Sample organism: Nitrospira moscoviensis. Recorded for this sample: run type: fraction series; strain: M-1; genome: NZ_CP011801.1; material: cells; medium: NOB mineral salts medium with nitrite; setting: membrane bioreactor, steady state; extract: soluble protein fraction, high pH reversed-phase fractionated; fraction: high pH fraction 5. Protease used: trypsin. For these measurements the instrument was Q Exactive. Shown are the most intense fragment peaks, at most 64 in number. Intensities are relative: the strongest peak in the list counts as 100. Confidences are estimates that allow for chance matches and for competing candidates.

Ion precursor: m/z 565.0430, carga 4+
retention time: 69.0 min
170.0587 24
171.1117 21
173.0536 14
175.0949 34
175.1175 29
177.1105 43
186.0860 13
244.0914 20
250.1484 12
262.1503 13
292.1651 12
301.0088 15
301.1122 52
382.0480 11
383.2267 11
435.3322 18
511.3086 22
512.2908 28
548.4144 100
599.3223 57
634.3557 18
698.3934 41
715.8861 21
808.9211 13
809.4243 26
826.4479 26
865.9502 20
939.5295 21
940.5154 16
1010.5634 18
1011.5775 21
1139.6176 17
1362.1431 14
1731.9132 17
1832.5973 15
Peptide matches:
  IGDQINADYKEALQVSHLSR (0.99)
PTMs: none | Chemical formula: C97H157N29O33 | Theoretical neutral mass: 2256.1499 Da | Backbone bonds with an ion: 14 of 19 | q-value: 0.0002 | Organism: Nitrospira moscoviensis | Stretches of unproven order: I1-G2, D3-I5, A7-D8, H17-L18
Ions assigned:
- 171.11: b2
- 173.05: int(GD)
- 175.12: y1
- 186.09: int(NA)
- 244.09: int(DQ)
- 262.15: y2
- 292.17: int(YK)
- 301.11: int(GDQ)
- 512.29: y4
- 599.32: y5
- 634.36: y11++
- 698.39: y6
- 715.89: y12++
- 808.92: y14++
- 809.42: y7-NH3
- 826.45: y7
- 865.95: y15++
- 939.53: y8
- 1010.56: y9
- 1139.62: y10